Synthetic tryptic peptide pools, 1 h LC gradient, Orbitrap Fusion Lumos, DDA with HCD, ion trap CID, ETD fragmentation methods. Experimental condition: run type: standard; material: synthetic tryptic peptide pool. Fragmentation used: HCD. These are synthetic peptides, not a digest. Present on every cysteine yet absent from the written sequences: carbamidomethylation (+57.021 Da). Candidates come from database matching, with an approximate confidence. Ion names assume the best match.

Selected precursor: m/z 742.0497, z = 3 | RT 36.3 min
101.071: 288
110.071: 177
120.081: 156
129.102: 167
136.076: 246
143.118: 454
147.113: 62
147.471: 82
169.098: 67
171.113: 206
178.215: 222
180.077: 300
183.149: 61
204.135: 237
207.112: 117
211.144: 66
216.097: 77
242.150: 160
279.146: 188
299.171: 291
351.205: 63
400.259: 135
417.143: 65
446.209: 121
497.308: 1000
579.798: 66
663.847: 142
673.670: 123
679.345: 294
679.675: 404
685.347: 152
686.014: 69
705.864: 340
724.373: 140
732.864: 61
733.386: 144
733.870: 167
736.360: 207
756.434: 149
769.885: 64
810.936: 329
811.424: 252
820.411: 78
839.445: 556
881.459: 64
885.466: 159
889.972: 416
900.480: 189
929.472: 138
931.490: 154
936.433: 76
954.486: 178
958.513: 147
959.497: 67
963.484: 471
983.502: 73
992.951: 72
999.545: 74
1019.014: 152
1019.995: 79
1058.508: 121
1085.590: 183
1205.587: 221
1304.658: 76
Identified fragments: y1 = 147.11 | y2 = 204.14 | y4 = 400.26 | y5 = 497.31 | y8 = 756.43 | y9 = 885.47 | y11 = 1085.59 | y14++ = 705.86 | y16++ = 810.94 | y17++ = 839.45 | y18++ = 889.97 | y19++ = 963.48 | y20+++ = 685.35 | b2 = 171.11 | b3 = 299.17 | b4 = 446.21 | y1-H2O = 129.10 | y18-NH3++ = 881.46 | y19-CH4SO++ = 931.49 | y19-H2O++ = 954.49 | y20-NH3++ = 1019.01 | a2 = 143.12 | int AP = 169.10 | int PI-CO = 183.15 | int PI = 211.14 | int LQ = 242.15 | int PPVG = 351.21 | Q immonium = 101.07 | H immonium = 110.07 | y16++ iso1 = 811.42
Candidate: GLQM[+15.9949]TGPISTHSLESTAPPVGK - 0.99
Error: +3.0 ppm; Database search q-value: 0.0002